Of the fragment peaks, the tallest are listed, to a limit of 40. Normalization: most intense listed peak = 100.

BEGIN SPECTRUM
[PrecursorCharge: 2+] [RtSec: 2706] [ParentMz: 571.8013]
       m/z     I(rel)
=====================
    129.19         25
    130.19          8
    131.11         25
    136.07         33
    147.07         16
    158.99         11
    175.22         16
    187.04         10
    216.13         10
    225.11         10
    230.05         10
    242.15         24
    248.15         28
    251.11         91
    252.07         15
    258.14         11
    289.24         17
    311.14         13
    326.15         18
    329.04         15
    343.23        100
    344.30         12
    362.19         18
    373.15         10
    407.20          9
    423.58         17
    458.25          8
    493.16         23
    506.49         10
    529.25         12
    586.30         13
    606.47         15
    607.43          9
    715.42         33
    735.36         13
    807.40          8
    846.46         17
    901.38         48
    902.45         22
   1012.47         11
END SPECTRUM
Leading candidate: IQSVWADPAR
Estimated confidence: firm
Lower-ranked matches: none close
Precursor error: +0.0 ppm; Bonds covered: 7 of 9; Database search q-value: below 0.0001; Neutral mass: 1141.588 Da
Identified fragments: y1 175.22, y3 343.23, y4 458.25, y5 529.25, y6 715.42, y8 901.38, b2 242.15, b3 329.04, y3-NH3 326.15, y9-NH3 1012.47, b2-NH3 225.11, b3-H2O 311.14, imm(W) 158.99, y8 M+1 902.45

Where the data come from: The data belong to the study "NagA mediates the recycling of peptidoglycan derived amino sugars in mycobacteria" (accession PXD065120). Taxonomy: Mycolicibacterium smegmatis. Sample details: material: whole cells; medium: Middlebrook 7H9; time: mid-exponential phase (OD600 0.8); genotype: nagA deletion mutant. enzyme=trypsin. These spectra were measured on Orbitrap Fusion. The fragment scans are low resolution (about ±0.5 m/z).